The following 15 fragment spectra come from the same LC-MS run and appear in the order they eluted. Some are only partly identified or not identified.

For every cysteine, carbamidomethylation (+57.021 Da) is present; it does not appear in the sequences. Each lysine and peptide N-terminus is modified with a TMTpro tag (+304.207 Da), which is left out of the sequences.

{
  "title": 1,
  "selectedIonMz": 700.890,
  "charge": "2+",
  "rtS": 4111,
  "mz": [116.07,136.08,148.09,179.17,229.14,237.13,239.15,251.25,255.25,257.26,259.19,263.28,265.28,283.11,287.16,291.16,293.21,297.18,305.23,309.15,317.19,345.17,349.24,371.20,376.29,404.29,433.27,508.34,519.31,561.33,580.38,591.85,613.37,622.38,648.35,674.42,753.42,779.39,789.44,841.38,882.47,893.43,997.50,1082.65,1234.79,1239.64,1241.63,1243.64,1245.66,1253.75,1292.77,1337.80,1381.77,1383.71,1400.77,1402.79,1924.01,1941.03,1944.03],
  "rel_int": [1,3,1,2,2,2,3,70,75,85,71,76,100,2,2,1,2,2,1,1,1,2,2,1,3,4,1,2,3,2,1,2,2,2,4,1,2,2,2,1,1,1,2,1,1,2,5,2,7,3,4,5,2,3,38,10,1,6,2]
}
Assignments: 508.34 is y2, 622.38 is y3, 753.42 is y4, 882.47 is y5, 997.50 is y6, 404.29 is b1, 519.31 is b2, 648.35 is b3, 779.39 is b4, 893.43 is b5, 376.29 is a1, 1400.77 is p
Matches: {"VDEMNGK": 0.75}
Observed mass: 1399.765 Da

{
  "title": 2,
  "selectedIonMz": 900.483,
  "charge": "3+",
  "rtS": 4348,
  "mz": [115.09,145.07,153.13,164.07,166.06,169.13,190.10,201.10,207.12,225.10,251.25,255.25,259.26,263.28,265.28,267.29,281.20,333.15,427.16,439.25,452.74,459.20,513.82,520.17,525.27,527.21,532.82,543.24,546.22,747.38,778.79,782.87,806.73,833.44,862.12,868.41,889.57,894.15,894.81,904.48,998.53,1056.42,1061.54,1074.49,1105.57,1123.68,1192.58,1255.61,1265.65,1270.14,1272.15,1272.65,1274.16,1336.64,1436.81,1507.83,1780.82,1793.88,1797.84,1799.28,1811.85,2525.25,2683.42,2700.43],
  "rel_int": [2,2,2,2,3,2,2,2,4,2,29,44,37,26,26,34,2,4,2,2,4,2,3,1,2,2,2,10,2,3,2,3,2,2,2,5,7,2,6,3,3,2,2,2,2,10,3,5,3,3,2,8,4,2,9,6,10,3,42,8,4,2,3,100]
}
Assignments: 889.57 is y5, 513.82 is y6(2+), 1123.68 is y7, 1436.81 is y10, 1507.83 is y11, 833.44 is b6, 904.48 is b7, 1105.57 is b10, 1192.58 is b11, 894.81 is p-NH3(3+)
Matches: {"GAGQSQAGSGSAPSEPHPVLEK": 0.85}
Theoretical neutral mass: 2698.4172 Da
Explained intensity: 9%
Bonds covered: 8 of 21
Observed mass: 2698.427 Da

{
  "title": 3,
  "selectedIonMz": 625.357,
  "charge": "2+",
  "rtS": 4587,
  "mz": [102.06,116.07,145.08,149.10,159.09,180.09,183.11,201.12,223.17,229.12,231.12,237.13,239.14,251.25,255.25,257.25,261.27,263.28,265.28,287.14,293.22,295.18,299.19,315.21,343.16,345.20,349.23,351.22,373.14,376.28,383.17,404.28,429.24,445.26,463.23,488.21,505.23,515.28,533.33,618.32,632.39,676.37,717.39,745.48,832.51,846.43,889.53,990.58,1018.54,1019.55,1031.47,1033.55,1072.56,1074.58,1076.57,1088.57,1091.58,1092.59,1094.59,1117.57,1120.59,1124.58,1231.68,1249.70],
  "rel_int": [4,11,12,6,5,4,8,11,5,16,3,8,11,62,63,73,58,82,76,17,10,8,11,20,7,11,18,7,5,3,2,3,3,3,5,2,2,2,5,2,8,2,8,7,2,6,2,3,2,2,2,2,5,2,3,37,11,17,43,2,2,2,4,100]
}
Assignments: 505.23 is y5, 618.32 is y6, 717.39 is y7, 846.43 is y8, 404.28 is b1, 533.33 is b2, 632.39 is b3, 745.48 is b4, 832.51 is b5, 889.53 is b6, 488.21 is y5-NH3, 376.28 is a1, 1249.70 is p, 102.06 is Imm-E
Matches: {"VEVLSGEGR": 0.85}
Theoretical neutral mass: 1248.6999 Da
Explained intensity: 16%
Bonds covered: 6 of 8
Observed mass: 1248.699 Da

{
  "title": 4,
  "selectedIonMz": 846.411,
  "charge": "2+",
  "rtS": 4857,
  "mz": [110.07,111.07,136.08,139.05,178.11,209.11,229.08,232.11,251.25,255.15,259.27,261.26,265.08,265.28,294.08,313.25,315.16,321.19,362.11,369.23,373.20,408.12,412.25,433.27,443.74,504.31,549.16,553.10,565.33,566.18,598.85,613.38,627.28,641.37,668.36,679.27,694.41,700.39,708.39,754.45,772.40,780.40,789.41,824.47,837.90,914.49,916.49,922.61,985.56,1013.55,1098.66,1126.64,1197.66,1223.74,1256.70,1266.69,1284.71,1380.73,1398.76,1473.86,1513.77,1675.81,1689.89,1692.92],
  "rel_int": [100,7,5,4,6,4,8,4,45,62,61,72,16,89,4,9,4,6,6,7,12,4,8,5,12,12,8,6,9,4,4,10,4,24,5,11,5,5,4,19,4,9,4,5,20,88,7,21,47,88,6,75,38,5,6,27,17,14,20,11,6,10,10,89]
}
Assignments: 294.08 is y2, 408.12 is y3, 566.18 is y5, 679.27 is y6, 433.27 is b1, 504.31 is b2, 641.37 is b3, 754.45 is b4, 914.49 is b5, 1013.55 is b6, 1126.64 is b7, 1197.66 is b8, 1284.71 is b9, 1398.76 is b10, 549.16 is y5-NH3, 1266.69 is b9-H2O, 1380.73 is b10-H2O, 613.38 is a3, 985.56 is a6, 837.90 is p-NH3(2+), 362.11 is SNC internal, 110.07 is Imm-H
Matches: {"QAHLCVLASNCD": 0.99}
Theoretical neutral mass: 1690.8092 Da
Explained intensity: 49%
Bonds covered: 10 of 11
Observed mass: 1690.807 Da

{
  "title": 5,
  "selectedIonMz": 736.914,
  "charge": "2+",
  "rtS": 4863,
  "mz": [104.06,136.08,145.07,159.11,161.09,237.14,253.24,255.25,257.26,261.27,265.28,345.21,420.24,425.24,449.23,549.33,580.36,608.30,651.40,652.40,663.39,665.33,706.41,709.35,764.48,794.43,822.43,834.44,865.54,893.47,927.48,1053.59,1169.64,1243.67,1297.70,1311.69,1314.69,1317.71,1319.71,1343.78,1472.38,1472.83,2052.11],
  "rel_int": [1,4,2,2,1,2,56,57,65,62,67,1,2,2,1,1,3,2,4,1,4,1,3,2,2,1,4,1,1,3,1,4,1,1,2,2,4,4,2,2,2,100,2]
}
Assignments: 580.36 is y2, 651.40 is y3, 764.48 is y4, 865.54 is y5, 1053.59 is y7, 420.24 is b1, 608.30 is b3, 709.35 is b4, 822.43 is b5, 893.47 is b6, 663.39 is b7(2+), 1472.83 is p
Matches: {"DGMTIAKE": 0.90}
Theoretical neutral mass: 1471.8202 Da
Explained intensity: 27%
Bonds covered: 6 of 7
Observed mass: 1471.813 Da

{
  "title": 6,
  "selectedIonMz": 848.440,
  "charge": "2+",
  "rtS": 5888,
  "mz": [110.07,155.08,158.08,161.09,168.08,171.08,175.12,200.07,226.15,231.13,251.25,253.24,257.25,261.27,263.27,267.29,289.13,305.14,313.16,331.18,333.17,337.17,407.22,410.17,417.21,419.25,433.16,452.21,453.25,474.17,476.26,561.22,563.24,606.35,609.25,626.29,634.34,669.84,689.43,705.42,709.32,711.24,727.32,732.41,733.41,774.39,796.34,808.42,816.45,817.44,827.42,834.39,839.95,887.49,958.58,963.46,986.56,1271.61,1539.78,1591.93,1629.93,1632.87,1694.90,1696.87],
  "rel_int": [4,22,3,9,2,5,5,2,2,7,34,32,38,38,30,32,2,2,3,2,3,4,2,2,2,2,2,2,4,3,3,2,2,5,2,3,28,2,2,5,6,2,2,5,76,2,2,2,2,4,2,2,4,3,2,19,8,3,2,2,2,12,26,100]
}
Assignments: 407.22 is y4, 963.46 is y10, 419.25 is b2, 634.34 is b4, 733.41 is b5, 887.49 is b7, 986.56 is b8, 606.35 is a4, 705.42 is a5
Matches: {"GGSQVPGVDTSSTSL": 0.60}
Observed mass: 1694.865 Da

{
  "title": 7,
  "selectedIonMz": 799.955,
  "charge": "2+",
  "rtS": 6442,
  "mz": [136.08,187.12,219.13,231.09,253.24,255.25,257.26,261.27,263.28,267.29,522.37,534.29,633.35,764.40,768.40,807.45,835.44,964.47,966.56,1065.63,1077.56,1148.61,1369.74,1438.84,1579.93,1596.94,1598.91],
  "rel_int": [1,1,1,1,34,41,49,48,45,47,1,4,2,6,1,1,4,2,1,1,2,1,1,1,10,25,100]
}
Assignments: 522.37 is y2, 966.56 is y6, 1065.63 is y7, 534.29 is b2, 633.35 is b3, 764.40 is b4, 835.44 is b5, 964.47 is b6, 1077.56 is b7, 1148.61 is b8, 1598.91 is p
Matches: {"NDVMAELAK": 0.90}
Theoretical neutral mass: 1597.8995 Da
Explained intensity: 29%
Bonds covered: 7 of 8
From protein: Glutaredoxin-3 (Glrx3, A0A8C2MFP7)
Protein positions: 52-60
Observed mass: 1597.895 Da

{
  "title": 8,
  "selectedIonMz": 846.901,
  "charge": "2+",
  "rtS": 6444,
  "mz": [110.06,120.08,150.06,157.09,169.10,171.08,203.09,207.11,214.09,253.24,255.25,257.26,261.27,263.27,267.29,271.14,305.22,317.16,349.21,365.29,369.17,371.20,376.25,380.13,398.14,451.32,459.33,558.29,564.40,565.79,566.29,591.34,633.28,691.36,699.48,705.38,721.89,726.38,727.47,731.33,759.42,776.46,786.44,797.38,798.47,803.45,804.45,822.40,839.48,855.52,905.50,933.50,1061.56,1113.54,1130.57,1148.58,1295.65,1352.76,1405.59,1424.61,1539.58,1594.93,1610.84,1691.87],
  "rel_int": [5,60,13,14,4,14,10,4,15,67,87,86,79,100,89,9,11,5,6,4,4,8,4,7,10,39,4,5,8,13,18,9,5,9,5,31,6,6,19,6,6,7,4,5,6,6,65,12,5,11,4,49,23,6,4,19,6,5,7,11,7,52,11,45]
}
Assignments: 150.06 is y1, 398.14 is y3, 591.34 is b3, 705.38 is b4, 804.45 is b5, 933.50 is b6, 1061.56 is b7, 1148.58 is b8, 1295.65 is b9, 380.13 is y3-H2O, 786.44 is b5-H2O, 1130.57 is b8-H2O, 776.46 is a5, 905.50 is a6, 120.08 is Imm-F, 305.22 is tag ion
Matches: {"NATNVEQSFM[+15.9949]TM": 0.98}
Theoretical neutral mass: 1691.7819 Da
Explained intensity: 25%
Bonds covered: 8 of 11
From protein: small monomeric GTPase (Rab1a, A0A3L7IMK5)
Protein positions: 157-168
Observed mass: 1691.787 Da

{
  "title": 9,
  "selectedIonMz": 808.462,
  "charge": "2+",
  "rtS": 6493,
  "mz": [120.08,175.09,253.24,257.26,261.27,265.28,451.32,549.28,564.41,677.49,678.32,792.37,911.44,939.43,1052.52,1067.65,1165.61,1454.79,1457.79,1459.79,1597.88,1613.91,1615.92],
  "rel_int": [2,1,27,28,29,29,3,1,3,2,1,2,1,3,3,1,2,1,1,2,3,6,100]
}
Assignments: 451.32 is y1, 564.41 is y2, 677.49 is y3, 1067.65 is y6, 549.28 is b2, 678.32 is b3, 792.37 is b4, 939.43 is b5, 1052.52 is b6, 1165.61 is b7, 911.44 is a5, 1615.92 is p, 120.08 is Imm-F
Matches: {"EDENFILK": 0.90}
Theoretical neutral mass: 1614.9114 Da
Explained intensity: 49%
Bonds covered: 6 of 7
Observed mass: 1614.909 Da

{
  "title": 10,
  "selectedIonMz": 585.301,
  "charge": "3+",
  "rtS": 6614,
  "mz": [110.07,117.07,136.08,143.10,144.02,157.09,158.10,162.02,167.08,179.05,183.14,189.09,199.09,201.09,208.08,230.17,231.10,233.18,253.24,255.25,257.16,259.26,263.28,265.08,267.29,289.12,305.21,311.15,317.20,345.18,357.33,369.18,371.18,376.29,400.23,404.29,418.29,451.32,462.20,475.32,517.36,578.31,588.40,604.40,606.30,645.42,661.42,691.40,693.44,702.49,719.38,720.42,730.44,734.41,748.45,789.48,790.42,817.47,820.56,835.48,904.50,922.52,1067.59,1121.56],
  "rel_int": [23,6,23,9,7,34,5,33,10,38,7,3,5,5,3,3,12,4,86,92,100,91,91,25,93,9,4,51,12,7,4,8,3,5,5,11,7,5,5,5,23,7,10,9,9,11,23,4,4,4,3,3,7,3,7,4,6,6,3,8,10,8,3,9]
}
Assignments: 179.05 is y1, 462.20 is y4, 404.29 is b1, 517.36 is b2, 604.40 is b3, 661.42 is b4, 748.45 is b5, 835.48 is b6, 922.52 is b7, 730.44 is b5-H2O, 817.47 is b6-H2O, 904.50 is b7-H2O, 376.29 is a1, 305.21 is tag ion
Matches: {"VLSGSSSEAAVPSVC": 0.90}
Theoretical neutral mass: 1752.8889 Da
Explained intensity: 14%
Bonds covered: 9 of 14
From protein: Plectin (LOC113834516, A0A8C2MMF7)
Protein positions: 986-1000
Observed mass: 1752.881 Da

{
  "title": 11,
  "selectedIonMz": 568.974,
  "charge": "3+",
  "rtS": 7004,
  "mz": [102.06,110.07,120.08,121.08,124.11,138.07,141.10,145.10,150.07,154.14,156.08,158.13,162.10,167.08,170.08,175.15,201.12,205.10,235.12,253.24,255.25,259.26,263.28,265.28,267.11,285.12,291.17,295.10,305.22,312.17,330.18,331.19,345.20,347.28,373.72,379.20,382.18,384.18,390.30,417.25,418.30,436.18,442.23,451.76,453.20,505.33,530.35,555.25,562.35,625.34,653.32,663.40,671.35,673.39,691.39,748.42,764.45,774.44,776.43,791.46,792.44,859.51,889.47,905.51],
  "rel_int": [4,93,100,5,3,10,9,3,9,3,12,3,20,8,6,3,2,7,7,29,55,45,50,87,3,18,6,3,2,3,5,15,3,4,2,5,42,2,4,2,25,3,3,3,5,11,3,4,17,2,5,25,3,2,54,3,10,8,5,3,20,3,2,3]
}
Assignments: 285.12 is y2, 382.18 is y3, 453.20 is y4, 653.32 is y6, 418.30 is b1, 505.33 is b2, 562.35 is b3, 691.39 is b4, 792.44 is b5, 905.51 is b6, 267.11 is y2-H2O, 673.39 is b4-H2O, 774.44 is b5-H2O, 390.30 is a1, 663.40 is a4, 764.45 is a5, 201.12 is VT internal, 235.12 is PH internal, 102.06 is Imm-E, 110.07 is Imm-H, 120.08 is Imm-F
Matches: {"ISGETIFVTAPHE": 0.99}
Theoretical neutral mass: 1703.9055 Da
Explained intensity: 50%
Bonds covered: 10 of 12
Observed mass: 1703.900 Da

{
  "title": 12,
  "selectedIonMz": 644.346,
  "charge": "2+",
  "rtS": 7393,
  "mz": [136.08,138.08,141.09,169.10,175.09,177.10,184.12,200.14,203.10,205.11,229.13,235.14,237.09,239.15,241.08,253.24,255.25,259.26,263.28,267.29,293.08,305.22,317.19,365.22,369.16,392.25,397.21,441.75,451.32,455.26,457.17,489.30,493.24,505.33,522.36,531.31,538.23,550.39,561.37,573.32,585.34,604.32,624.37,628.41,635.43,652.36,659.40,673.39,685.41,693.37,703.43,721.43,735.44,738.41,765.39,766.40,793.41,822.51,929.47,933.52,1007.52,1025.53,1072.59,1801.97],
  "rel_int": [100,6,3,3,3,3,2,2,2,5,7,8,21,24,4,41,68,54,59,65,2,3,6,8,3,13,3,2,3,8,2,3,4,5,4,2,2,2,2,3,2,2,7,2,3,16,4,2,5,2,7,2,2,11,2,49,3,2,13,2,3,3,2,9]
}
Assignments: 392.25 is b1, 489.30 is b2, 652.36 is b3, 766.40 is b4, 929.47 is b5, 1025.53 is b6-NH3, 624.37 is a3, 738.41 is a4, 136.08 is Imm-Y, 305.22 is tag ion
Matches: {"SPYNYLQV": 0.95}
Theoretical neutral mass: 1286.6831 Da
Explained intensity: 31%
Bonds covered: 5 of 7
Observed mass: 1286.677 Da

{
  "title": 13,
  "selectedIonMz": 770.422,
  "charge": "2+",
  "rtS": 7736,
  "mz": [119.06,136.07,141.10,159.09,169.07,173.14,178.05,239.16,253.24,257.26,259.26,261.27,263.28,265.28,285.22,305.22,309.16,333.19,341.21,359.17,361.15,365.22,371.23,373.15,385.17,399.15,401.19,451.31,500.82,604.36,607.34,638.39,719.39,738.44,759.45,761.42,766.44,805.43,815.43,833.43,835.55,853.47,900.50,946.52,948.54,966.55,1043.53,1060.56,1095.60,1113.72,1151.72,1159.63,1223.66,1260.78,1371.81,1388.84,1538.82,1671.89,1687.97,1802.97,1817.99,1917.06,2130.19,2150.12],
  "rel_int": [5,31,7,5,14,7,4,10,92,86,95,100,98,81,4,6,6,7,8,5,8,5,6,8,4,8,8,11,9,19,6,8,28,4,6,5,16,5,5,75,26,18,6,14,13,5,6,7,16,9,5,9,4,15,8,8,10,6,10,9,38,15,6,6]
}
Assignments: 638.39 is b3, 766.44 is b4, 853.47 is b5, 966.55 is b6, 1095.60 is b7, 1223.66 is b9, 948.54 is b6-H2O, 761.42 is p-H2O(2+), 136.07 is Imm-Y, 305.22 is tag ion
Matches: {"GIYQSLEGAVQA": 0.65}
Observed mass: 1538.829 Da

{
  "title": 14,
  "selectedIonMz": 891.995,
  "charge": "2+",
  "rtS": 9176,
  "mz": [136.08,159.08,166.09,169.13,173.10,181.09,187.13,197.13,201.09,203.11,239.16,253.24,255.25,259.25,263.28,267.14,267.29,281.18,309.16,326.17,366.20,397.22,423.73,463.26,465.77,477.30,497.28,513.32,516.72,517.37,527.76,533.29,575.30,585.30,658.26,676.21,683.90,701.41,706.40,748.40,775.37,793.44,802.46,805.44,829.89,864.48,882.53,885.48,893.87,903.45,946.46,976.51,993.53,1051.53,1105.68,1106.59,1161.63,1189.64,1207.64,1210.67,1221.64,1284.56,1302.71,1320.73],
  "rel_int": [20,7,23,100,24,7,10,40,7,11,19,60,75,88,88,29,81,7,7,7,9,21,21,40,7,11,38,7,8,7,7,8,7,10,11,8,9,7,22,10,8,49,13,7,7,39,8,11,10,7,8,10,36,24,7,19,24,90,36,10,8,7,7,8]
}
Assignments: 166.09 is y1, 366.20 is y3, 463.26 is y4, 477.30 is b2, 706.40 is b4, 793.44 is b5, 864.48 is b6, 993.53 is b7, 1106.59 is b8, 1207.64 is b9, 1320.73 is b10, 1189.64 is b9-H2O, 1302.71 is b10-H2O
Matches: {"TATQSAEITIPVTF": 0.99}
Theoretical neutral mass: 1781.9736 Da
Explained intensity: 27%
Bonds covered: 10 of 13
Observed mass: 1781.975 Da

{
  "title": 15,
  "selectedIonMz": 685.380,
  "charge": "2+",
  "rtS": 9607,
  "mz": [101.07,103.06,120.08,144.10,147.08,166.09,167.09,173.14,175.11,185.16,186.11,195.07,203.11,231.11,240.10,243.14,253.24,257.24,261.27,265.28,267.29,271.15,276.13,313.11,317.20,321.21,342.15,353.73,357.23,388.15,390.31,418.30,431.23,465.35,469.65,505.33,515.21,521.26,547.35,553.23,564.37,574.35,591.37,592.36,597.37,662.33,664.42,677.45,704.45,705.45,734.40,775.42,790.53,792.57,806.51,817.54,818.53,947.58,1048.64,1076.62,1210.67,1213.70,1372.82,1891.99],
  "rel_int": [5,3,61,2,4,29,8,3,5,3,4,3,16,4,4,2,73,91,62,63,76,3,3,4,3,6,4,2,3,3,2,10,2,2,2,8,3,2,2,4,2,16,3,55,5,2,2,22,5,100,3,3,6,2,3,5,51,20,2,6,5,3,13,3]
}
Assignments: 166.09 is y1, 418.30 is b1, 505.33 is b2, 592.36 is b3, 705.45 is b4, 818.53 is b5, 947.58 is b6, 1076.62 is b7, 574.35 is b3-H2O, 390.31 is a1, 564.37 is a3, 677.45 is a4, 790.53 is a5, 101.07 is Imm-Q, 120.08 is Imm-F
Matches: {"ISSLLEEQF": 0.99}
Theoretical neutral mass: 1368.7461 Da
Explained intensity: 42%
Bonds covered: 8 of 8
Observed mass: 1368.745 Da

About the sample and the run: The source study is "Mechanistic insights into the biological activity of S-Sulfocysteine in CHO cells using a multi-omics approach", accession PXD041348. The sample was sourced from Cricetulus griseus. The sample: run type: fraction series; strain: CHO-K1 GS; material: cells; extract: tryptic peptides, high pH reversed-phase fraction; fraction: fraction 2. Proteolysis was carried out with trypsin. Spectra from timsTOF Pro.